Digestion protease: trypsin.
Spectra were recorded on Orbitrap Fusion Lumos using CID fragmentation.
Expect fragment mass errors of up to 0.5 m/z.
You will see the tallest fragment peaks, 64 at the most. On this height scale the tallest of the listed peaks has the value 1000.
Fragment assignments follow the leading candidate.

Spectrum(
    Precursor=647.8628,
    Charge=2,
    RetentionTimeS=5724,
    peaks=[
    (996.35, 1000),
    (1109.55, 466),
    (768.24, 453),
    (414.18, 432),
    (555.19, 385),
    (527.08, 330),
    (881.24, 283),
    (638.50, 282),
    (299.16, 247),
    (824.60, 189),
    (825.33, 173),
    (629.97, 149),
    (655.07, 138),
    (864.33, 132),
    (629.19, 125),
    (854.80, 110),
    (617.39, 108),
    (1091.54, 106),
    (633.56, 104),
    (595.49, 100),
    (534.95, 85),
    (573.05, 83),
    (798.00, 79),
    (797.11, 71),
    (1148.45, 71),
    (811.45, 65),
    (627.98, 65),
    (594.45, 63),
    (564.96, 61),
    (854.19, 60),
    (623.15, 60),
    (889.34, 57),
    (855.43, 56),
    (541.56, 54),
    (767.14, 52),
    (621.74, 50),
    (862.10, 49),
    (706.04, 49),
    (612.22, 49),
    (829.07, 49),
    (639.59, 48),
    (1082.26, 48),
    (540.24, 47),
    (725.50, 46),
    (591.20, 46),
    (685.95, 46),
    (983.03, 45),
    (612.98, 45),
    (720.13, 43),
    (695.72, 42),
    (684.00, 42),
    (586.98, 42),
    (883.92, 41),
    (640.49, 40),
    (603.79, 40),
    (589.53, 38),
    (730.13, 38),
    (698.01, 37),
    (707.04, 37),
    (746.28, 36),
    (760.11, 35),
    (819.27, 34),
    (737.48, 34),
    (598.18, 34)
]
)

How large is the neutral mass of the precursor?
(m/z − 1.00728) × 2 = 1293.711 Da.

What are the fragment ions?
299.16 b(3)+ or y(3)-H2O+, 414.18 y(4)+, 527.08 b(4)+ or y(5)+, 555.19 y(9)++, 612.22 a(5)+, 623.15 b(5)-NH3+, 638.50 p-H2O++, 655.07 y(6)+, 768.24 y(7)+ or b(6)+, 864.33 b(7)-NH3+, 881.24 b(7)+, 996.35 y(8)+, 1091.54 b(9)+, 1109.55 y(9)+, 1148.45 b(10)+

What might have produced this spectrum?
1. NAIC[Nethylmaleimide]LQLPIGK - 0.99

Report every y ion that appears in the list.
y4, y6, y8 and y9.

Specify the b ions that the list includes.
b7, b9 and b10.